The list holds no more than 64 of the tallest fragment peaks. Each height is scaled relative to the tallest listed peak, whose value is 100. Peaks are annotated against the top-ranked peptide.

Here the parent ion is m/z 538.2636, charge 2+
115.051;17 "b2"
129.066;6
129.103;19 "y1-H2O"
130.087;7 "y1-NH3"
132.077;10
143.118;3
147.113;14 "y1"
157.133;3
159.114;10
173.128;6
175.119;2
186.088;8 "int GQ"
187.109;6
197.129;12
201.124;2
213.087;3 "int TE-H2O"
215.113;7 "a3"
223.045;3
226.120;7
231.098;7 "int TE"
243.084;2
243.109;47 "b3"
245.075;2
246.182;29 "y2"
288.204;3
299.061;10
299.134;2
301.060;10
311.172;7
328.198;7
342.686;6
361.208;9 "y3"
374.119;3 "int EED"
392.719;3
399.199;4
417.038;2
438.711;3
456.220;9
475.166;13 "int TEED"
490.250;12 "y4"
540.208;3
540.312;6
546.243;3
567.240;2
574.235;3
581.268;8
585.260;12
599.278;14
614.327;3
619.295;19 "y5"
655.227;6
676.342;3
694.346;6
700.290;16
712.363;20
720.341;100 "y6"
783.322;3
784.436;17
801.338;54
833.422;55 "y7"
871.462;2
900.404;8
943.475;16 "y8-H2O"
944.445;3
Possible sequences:
1. GGQITEEDVK - 90%
PTMs: none
Theoretical neutral mass: 1074.5193 Da
Precursor error: -6.2 ppm
Explained intensity: 54%
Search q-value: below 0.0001
From protein: Acetyltransferase component of pyruvate dehydrogenase complex (BJF96_g5500, A0A366Q4P0)
Neutral mass: 1074.513 Da

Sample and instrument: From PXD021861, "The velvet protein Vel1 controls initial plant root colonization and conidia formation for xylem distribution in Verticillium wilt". The sample was prepared from Verticillium dahliae JR2. Conditions of this sample: strain: JR2; material: mycelium; medium: potato dextrose medium; time: 72 h growth; extract: GFP-Trap affinity pull-down. The peptides result from digestion with trypsin. MS used: Q Exactive HF. Note that fragments of known charge are reported as if singly charged.